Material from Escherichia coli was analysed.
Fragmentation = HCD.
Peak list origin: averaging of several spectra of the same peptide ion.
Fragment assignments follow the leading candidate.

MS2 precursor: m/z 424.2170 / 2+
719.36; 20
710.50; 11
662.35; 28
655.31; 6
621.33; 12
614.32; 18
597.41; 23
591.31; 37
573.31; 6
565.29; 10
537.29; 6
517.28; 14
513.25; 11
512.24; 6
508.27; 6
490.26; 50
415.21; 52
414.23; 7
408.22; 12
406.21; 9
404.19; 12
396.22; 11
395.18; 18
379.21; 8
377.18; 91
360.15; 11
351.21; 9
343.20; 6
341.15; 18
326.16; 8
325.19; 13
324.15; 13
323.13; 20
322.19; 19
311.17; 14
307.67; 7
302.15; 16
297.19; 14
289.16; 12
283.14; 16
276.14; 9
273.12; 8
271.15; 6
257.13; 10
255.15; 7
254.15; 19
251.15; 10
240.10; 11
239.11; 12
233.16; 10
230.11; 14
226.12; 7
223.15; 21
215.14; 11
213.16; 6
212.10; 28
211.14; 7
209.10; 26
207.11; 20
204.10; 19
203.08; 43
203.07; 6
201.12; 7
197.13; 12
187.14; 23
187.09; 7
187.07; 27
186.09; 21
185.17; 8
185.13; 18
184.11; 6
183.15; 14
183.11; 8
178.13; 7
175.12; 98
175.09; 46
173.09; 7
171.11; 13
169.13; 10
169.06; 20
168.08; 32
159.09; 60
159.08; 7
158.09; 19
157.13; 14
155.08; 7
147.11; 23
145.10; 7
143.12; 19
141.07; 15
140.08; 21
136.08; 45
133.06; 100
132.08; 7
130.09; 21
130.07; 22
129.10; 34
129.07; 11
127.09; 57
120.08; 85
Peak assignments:
  158.09 a_2
  168.08 b_2-H2O
  169.06 b_2-NH3
  175.12 y_1
  186.09 b_2
  187.09 b_2 isotope
  212.10 internal-GAT-H2O
  230.11 internal-GAT
  239.11 b_3-H2O
  240.10 b_3-NH3
  257.13 b_3
  273.12 y_2-NH3
  341.15 b_4-NH3
  343.20 internal-GATI
  360.15 y_3-NH3
  377.18 y_3
  415.21 prec-H2O 2+
  490.26 y_4
  591.31 y_5
  662.35 y_6
  719.36 y_7
Top candidate: QGATISDR (0.99)
From protein: Small ribosomal subunit protein bS16 (rpsP, P0A7T3) | Protein's organism: Escherichia coli | Residues whose order the peaks leave open: S6-D7